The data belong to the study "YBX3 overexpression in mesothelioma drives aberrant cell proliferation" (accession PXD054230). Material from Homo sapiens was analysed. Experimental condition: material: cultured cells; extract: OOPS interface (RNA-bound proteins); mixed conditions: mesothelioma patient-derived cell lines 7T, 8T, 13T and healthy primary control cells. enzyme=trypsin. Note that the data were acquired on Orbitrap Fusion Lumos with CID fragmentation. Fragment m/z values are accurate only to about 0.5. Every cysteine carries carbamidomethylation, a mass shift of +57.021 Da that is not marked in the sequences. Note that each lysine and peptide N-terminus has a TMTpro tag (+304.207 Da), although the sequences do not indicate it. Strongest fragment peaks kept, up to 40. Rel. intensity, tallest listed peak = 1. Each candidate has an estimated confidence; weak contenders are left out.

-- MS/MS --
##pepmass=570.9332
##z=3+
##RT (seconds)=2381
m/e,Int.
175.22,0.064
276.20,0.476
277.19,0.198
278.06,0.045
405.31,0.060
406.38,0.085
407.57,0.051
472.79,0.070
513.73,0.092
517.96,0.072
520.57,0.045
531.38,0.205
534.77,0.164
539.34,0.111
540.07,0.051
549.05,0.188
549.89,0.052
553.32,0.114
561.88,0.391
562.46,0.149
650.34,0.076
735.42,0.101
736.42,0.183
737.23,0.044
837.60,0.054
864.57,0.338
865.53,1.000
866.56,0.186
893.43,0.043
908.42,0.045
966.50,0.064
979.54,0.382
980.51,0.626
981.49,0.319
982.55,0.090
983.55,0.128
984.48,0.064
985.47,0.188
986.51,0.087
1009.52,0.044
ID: APQGCSGVDECAR (prob. 90%)
Elemental formula: C61[13C]7H112N20[15N]2O25S2
Calculated mass: 1709.7786 Da
Cleavages seen: 4 of 12
Source protein: Pre-B-cell leukemia transcription factor-interacting protein 1 (PBXIP1, Q96AQ6)
Observed mass: 1709.778 Da
Residues whose order the peaks leave open: A1-C5, S6-V8, D9-E10, C11-A12
Annotated peaks: 175.22 y_1 | 406.38 y_3 | 650.34 y_5 | 893.43 y_8 | 531.38 b_8^2+ | 472.79 b_7-H2O^2+